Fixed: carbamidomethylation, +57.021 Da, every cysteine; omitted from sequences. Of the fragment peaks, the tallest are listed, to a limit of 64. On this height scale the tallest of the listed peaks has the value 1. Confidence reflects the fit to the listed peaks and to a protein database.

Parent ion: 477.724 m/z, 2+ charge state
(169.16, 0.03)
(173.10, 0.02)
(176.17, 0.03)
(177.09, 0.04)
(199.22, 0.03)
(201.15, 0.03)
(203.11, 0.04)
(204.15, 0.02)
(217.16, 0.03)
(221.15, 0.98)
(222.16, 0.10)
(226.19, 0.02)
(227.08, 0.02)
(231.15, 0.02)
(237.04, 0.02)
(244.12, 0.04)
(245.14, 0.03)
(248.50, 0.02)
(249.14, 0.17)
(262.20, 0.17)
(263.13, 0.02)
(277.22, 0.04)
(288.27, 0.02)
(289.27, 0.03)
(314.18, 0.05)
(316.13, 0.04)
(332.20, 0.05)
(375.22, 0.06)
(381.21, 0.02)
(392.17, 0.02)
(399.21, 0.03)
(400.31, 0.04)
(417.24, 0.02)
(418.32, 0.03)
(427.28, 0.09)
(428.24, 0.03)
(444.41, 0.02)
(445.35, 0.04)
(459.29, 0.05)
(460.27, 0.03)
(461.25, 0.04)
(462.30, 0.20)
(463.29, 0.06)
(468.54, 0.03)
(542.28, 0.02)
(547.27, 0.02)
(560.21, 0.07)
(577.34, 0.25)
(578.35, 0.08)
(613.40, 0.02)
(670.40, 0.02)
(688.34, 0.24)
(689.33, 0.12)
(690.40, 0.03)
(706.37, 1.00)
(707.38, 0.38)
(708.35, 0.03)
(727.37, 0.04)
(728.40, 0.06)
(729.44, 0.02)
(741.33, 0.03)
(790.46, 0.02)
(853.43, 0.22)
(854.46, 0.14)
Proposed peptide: TFEDSLDK - 99%
Modified residues: none
Molecular formula: C41H63N9O17
Matched intensity: 72%
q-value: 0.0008
Neutral mass: 953.433 Da
Order not fixed by the main ion series: D7-K8
Peak identities: 221.15 a2 | 231.15 b2-H2O | 244.12 y2-H2O | 249.14 b2 | 262.20 y2 | 375.22 y3 | 427.28 y7(2+) | 445.35 y4-NH3 | 462.30 y4 | 463.29 y4+i | 577.34 y5 | 578.35 y5+i | 688.34 y6-H2O | 706.37 y6 | 707.38 y6+i | 790.46 b7-H2O | 853.43 y7 | 854.46 y7+i

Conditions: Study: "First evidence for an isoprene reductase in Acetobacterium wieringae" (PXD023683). Recorded for this sample: organism: enrichment culture (Acetobacterium wieringae and Comamonas sp.); material: cells; medium: H2/bicarbonate minimal medium; treatment: isoprene; time: 10 days. The proteins had been digested by trypsin. Instrument: Orbitrap Fusion Lumos; fragmentation: HCD. Fragment m/z values are accurate only to about 0.5.